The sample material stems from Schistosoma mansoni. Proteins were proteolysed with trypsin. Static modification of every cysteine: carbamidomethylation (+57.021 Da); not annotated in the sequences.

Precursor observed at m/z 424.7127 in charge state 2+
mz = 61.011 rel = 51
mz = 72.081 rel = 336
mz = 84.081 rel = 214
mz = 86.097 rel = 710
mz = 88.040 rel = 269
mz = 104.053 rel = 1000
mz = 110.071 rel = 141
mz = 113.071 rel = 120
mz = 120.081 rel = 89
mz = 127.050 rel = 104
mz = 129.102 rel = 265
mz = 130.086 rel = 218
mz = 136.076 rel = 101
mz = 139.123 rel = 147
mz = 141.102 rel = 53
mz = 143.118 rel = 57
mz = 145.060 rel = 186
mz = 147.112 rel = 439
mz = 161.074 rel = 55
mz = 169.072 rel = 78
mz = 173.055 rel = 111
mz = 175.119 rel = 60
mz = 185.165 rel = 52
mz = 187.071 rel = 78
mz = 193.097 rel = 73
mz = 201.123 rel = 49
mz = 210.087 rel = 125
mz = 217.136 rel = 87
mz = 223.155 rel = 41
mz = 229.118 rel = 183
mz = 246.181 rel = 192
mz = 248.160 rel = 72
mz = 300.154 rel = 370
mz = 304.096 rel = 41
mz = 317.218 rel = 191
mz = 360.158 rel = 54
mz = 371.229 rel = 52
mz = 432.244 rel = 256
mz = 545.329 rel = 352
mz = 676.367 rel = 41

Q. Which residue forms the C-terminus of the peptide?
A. Lysine, K.

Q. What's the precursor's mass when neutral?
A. From (m/z − 1.00728) × 2 we get 847.411 Da.

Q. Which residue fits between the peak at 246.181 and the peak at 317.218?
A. The residue mass of alanine (A) is 71.037, which matches the gap of 71.037.

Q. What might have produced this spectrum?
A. DGMIDAVK
Est. probability: 0.99

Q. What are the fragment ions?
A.
- immonium M, 104.05
- immonium L/I, 86.10
- y1, 147.11
- internal IDA, 300.15
- y5, 545.33
- immonium V, 72.08
- a1, 88.04
- y1-H2O, 129.10
- y4, 432.24
- y1-NH3, 130.09
- immonium K-NH3, 84.08
- y2, 246.18
- y3, 317.22
- a2, 145.06
- internal ID, 229.12
- b2, 173.06
- internal DA, 187.07
- internal MID, 360.16
- internal ID-CO, 201.12
- y6, 676.37
- b3, 304.10